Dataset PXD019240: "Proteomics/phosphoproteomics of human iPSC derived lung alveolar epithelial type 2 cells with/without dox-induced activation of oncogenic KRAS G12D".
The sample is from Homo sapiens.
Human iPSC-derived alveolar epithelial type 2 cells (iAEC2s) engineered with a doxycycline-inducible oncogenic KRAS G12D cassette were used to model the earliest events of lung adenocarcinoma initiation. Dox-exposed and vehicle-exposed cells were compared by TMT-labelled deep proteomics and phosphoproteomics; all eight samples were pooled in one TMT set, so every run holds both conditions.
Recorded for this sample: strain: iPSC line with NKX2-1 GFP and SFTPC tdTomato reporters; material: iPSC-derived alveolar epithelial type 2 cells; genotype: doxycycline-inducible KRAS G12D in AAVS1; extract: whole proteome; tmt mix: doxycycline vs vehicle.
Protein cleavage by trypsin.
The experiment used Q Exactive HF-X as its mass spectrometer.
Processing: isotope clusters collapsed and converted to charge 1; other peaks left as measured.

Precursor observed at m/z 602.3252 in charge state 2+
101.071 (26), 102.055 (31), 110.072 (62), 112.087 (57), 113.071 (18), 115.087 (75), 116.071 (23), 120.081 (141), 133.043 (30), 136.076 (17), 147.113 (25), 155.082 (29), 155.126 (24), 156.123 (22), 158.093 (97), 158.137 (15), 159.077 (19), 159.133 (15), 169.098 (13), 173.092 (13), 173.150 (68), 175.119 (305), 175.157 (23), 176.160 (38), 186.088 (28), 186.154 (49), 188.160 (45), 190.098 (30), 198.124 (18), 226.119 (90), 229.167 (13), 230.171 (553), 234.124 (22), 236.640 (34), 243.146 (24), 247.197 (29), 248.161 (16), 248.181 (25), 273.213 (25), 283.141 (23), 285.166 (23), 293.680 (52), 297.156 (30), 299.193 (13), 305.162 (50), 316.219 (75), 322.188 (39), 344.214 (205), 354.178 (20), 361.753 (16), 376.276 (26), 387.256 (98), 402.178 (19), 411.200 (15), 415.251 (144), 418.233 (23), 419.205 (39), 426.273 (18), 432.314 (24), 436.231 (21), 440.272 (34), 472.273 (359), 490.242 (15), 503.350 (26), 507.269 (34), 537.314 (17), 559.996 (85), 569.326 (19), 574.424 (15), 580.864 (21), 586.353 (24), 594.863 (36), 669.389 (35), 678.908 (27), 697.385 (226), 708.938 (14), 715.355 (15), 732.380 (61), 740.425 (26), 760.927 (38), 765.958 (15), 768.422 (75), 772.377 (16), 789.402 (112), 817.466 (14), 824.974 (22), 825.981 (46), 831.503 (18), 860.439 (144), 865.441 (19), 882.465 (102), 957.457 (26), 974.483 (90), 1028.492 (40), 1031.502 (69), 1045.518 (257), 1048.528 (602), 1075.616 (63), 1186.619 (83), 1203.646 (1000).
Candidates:
1. [+229.1629]-NAGPQANFR, 99%
Modifications: a TMT 6/10/11-plex tag on the N-terminus; Calculated mass: 1202.6359 Da; Error: -0.1 ppm; Cleavages seen: 8 of 8; Source protein: SH3 and multiple ankyrin repeat domains protein 2 (SHANK2, Q9UPX8); Protein positions: 970-978; Taxon: Homo sapiens; Measured neutral mass: 1202.636 Da
Identified fragments: 175.119: y1 +R; 322.188: y2 +F; 436.231: y3 +N; 507.269: y4 +A; 732.380: y6 +PQ; 789.402: y7 +G; 860.439: y8 +A; 344.214: b1 +[+229.1629]-N; 415.251: b2 +A; 472.273: b3 +G; 569.326: b4 +P; 697.385: b5 +Q; 768.422: b6 +A; 882.465: b7 +N; 158.093: y1-NH3; 305.162: y2-NH3; 419.205: y3-NH3; 490.242: y4-NH3; 715.355: y6-NH3; 772.377: y7-NH3; 865.441: b7-NH3; 316.219: a1; 387.256: a2; 669.389: a5; 740.425: a6; 1203.646: precursor; 226.119: int. AGP; 283.141: int. GPQ; 297.156: int. PQA; 354.178: int. AGPQ; 411.200: int. PQAN; 101.071: Imm-Q; 112.087: Imm-R-NH3; 120.081: Imm-F; 230.171: cleaved tag